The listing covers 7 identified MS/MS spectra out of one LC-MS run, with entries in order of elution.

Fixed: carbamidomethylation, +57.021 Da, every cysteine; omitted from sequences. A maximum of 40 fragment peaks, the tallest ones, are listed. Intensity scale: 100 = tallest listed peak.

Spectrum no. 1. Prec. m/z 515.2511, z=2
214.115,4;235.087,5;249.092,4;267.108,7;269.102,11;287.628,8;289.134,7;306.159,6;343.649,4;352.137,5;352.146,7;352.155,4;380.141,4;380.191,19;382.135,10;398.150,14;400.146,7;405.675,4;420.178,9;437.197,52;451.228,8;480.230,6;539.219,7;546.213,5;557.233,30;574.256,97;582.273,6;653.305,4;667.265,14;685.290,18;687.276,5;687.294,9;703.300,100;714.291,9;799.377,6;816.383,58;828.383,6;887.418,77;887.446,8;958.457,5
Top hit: AAALEHMMR (firm, 99%)
Share of listed intensity explained: 78%
Assigned peaks: 306.159 y2; 437.197 y3; 574.256 y4; 287.628 y4(2+); 703.300 y5; 352.155 y5(2+); 816.383 y6; 887.418 y7; 958.457 y8; 214.115 b3; 289.134 y2-NH3; 557.233 y4-NH3; 685.290 y5-H2O; 267.108 int EH; 380.191 int LEH; 398.150 int EHM; 400.146 int HMM; 451.228 int ALEH

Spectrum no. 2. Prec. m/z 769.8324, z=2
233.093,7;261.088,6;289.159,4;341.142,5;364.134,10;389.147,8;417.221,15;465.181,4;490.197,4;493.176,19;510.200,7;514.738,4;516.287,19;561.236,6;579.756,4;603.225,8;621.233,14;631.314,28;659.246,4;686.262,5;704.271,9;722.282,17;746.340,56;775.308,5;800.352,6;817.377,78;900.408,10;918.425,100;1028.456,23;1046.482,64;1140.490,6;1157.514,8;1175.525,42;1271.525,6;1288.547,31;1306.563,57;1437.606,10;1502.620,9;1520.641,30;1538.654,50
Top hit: TMMEQTADDVQNR (firm, 99%)
Share of listed intensity explained: 87%
Assigned peaks: 289.159 y2; 417.221 y3; 516.287 y4; 631.314 y5; 746.340 y6; 817.377 y7; 918.425 y8; 1046.482 y9; 1175.525 y10; 1306.563 y11; 1437.606 y12; 233.093 b2; 364.134 b3; 493.176 b4; 621.233 b5; 722.282 b6; 800.352 y7-NH3; 900.408 y8-H2O; 514.738 y9-H2O(2+); 1157.514 y10-H2O; 579.756 y10-NH3(2+); 1288.547 y11-H2O; 603.225 b5-H2O; 704.271 b6-H2O; 775.308 b7-H2O; 465.181 a4; 1538.654 p; 261.088 int ME; 389.147 int MEQ; 490.197 int MEQT

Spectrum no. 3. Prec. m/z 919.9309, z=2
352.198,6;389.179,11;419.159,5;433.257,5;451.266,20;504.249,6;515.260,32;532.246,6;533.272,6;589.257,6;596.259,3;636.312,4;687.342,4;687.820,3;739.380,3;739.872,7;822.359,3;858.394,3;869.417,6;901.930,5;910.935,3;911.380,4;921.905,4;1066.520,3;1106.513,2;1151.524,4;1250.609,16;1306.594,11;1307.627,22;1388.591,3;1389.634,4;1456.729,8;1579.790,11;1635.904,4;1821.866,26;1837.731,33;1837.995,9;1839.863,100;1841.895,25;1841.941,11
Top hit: EMTGIGPSTTTETDTVAK (good, 90%)
Share of listed intensity explained: 18%
Assigned peaks: 1066.520 y10; 1250.609 y12; 1307.627 y13; 739.380 y15(2+); 419.159 b4; 532.246 b5; 589.257 b6; 1306.594 b13; 504.249 a5; 910.935 p-H2O(2+)

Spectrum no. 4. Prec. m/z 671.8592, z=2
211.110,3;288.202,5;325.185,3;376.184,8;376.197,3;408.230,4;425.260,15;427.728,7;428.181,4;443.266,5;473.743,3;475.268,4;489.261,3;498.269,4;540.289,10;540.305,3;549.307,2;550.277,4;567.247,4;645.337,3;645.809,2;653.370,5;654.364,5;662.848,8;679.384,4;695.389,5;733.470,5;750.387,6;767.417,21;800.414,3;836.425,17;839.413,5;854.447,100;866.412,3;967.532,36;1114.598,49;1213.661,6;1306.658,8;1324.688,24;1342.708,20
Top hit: EVFISNLDHLR (firm, 99%)
Share of listed intensity explained: 75%
Assigned peaks: 288.202 y2; 425.260 y3; 540.289 y4; 653.370 y5; 767.417 y6; 854.447 y7; 427.728 y7(2+); 967.532 y8; 1114.598 y9; 1213.661 y10; 376.184 b3; 408.230 y3-NH3; 750.387 y6-NH3; 836.425 y7-H2O; 475.268 y8-H2O(2+); 211.110 b2-H2O; 662.848 p-H2O(2+); 1342.708 p

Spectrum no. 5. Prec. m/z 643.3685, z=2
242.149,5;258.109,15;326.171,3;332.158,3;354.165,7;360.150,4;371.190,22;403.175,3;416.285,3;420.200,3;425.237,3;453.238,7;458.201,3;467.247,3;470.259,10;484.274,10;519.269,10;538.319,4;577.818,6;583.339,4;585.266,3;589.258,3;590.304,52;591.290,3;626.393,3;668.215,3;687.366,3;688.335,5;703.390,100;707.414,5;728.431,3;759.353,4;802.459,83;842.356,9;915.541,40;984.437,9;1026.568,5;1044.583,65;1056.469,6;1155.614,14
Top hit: LQELVIAVMNR (firm, 99%)
Share of listed intensity explained: 84%
Assigned peaks: 420.200 y3; 519.269 y4; 590.304 y5; 703.390 y6; 802.459 y7; 915.541 y8; 1044.583 y9; 242.149 b2; 371.190 b3; 484.274 b4; 583.339 b5; 403.175 y3-NH3; 1026.568 y9-H2O; 1155.614 y10-NH3; 577.818 y10-H2O(2+); 354.165 b3-NH3; 467.247 b4-NH3; 258.109 int QE; 470.259 int QELV

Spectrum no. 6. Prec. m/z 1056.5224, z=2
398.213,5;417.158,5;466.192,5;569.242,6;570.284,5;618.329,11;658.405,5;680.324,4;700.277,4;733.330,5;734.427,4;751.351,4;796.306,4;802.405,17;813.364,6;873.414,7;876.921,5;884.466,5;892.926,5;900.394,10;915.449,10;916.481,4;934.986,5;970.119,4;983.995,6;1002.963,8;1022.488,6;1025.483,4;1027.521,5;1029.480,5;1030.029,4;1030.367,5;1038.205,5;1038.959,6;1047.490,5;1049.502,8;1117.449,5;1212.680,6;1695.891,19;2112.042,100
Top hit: EDTAPADLSPISLPSPPNYK (good, 90%)
Share of listed intensity explained: 52%
Assigned peaks: 618.329 y5; 802.405 y7; 1212.680 y11; 1695.891 y16; 417.158 b4; 700.277 b7; 813.364 b8; 900.394 b9; 2112.042 p

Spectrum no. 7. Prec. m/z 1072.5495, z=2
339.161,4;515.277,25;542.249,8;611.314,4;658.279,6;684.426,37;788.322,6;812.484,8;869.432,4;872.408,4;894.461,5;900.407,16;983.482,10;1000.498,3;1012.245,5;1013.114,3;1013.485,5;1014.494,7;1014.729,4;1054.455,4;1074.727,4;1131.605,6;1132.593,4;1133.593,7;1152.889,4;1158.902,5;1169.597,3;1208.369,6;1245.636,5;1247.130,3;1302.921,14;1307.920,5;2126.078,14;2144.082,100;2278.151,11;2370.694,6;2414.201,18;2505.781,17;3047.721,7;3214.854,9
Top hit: AEGVWDELLDGFQPDIVIK (good, 90%)
Share of listed intensity explained: 48%
Assigned peaks: 684.426 y6; 812.484 y7; 1131.605 y10; 894.461 y15(2+); 658.279 b6; 900.407 b8; 1013.485 b9; 339.161 b4-H2O; 872.408 a8; 2144.082 p; 1014.494 b9 M+1

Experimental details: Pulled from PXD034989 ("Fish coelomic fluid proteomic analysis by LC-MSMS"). Protein cleavage by trypsin. MS used: timsTOF Pro.